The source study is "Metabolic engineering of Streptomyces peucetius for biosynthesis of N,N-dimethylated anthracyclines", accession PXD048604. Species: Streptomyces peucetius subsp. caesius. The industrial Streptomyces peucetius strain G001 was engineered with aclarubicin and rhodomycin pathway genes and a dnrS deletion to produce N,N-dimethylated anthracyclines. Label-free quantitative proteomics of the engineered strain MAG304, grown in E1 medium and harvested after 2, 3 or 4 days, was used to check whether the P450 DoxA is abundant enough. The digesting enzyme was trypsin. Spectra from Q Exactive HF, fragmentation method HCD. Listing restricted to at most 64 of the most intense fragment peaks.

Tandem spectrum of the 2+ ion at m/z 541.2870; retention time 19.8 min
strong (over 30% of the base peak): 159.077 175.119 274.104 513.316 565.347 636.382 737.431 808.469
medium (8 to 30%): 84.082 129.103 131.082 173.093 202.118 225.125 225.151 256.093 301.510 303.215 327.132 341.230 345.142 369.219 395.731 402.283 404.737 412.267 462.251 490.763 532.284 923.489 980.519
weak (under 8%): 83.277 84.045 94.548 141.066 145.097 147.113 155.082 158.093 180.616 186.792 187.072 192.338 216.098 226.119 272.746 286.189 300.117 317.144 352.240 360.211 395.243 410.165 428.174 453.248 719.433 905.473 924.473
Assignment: TGDATAYVKR (prob. 99%)
Modifications: none | Matched intensity: 73% | Protein match: citrate synthase (unknown stereospecificity) (OGH68_15845, A0ABY6I728) | Position in protein: 223-232 | Taxon: Streptomyces peucetius | Precursor neutral mass: 1080.559 Da
Assignments:
  175.12 y1+
  303.22 y2+
  402.28 y3+
  565.35 y4+
  636.38 y5+
  737.43 y6+
  369.22 y6++
  808.47 y7+
  404.74 y7++
  923.49 y8+
  462.25 y8++
  980.52 y9+
  490.76 y9++
  159.08 b2+
  274.10 b3+
  345.14 b4+
  158.09 y1-NH3+
  286.19 y2-NH3+
  360.21 y6-H2O++
  395.73 y7-H2O++
  453.25 y8-H2O++
  141.07 b2-H2O+
  256.09 b3-H2O+
  327.13 b4-H2O+
  428.17 b5-H2O+
  131.08 a2+
  317.14 a4+
  532.28 precursor-H2O++
  145.10 internal AT-CO
  155.08 internal AT-H2O
  173.09 internal AT
  187.07 internal DA
  84.08 imm(K-NH3)